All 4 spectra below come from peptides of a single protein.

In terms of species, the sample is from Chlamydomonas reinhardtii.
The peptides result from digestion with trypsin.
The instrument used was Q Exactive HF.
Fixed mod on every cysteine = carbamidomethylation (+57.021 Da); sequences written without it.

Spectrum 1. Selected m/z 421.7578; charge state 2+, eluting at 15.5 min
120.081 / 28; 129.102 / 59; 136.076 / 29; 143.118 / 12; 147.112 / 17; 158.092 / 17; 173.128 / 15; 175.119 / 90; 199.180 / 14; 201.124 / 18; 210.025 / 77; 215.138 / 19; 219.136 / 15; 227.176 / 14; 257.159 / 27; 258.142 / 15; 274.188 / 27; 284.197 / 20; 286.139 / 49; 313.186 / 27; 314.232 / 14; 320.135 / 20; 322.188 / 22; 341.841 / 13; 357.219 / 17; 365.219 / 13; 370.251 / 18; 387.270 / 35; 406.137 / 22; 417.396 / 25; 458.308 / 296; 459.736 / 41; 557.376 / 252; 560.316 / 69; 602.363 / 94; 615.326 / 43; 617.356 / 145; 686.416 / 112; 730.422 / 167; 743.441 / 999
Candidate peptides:
1. VGEVAIVR, 99%
Marked peaks:
129.10  a2
158.09  y1-NH3
175.12  y1
257.16  y2-NH3
258.14  a3
274.19  y2
284.20  internal-VAI
286.14  b3
387.27  y3
458.31  y4
557.38  y5
686.42  y6
743.44  y7

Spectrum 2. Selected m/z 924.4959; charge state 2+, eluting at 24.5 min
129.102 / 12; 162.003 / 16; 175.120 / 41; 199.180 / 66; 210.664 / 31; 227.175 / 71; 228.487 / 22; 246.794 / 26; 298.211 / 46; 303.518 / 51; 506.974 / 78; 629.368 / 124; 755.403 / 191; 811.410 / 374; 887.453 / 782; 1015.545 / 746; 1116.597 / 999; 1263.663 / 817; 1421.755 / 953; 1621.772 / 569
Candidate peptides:
1. LIAEGTFTKEEVQQVR, 99%
Marked peaks:
175.12  y1
199.18  a2
227.18  b2
298.21  b3
629.37  y5
811.41  y14²⁺
887.45  y7
1015.55  y8
1116.60  y9
1263.66  y10

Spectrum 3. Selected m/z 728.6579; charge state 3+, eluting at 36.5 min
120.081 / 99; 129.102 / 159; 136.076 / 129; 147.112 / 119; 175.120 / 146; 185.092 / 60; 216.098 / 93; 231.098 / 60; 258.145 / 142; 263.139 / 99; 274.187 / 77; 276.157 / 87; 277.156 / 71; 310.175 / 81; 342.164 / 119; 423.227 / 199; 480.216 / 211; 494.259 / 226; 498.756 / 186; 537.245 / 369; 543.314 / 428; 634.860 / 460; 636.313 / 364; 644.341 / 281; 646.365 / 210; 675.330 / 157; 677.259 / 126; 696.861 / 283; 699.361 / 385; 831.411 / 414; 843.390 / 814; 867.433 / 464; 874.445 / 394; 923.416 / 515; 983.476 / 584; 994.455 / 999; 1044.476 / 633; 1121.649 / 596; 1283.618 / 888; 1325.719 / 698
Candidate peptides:
1. NLDHGVTGEAM(ox)AESFDAFEK, 99%
Marked peaks:
120.08  immonium F
129.10  y1-H2O
147.11  y1
258.15  y2-H2O
276.16  y2
423.23  y3
480.22  b4
494.26  y4
537.25  b5
636.31  b6
843.39  y7
923.42  b9
994.46  b10

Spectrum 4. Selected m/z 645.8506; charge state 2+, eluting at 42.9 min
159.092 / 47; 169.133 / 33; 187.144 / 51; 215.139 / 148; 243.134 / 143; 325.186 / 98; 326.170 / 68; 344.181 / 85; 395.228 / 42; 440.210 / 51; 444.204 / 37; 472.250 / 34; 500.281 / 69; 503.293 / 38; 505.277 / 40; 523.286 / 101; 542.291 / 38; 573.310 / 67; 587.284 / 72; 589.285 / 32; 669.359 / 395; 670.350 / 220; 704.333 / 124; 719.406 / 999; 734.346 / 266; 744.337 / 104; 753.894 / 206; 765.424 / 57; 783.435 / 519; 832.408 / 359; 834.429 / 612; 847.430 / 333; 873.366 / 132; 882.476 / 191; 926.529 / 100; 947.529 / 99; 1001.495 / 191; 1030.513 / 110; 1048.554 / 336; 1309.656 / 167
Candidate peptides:
1. IETIDPVQFTK, 99%
Marked peaks:
215.14  a2
243.13  b2
325.19  internal-PVQ
326.17  b3-H2O
344.18  b3
395.23  y3
440.21  internal-DPVQ
505.28  y4-H2O
523.29  y4
719.41  y6
834.43  y7
1048.55  y9

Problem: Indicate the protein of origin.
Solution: 2-oxoglutarate dehydrogenase, mitochondrial (CHLRE_12g537200v5, A0A2K3D581).

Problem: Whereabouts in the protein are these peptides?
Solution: NLDHGVTGEAMAESFDAFEK (87-106), IETIDPVQFTK (232-242), LIAEGTFTKEEVQQVR (541-556), VGEVAIVR (937-944).

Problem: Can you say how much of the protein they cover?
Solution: covered=55; length=1042 residues; coverage=5%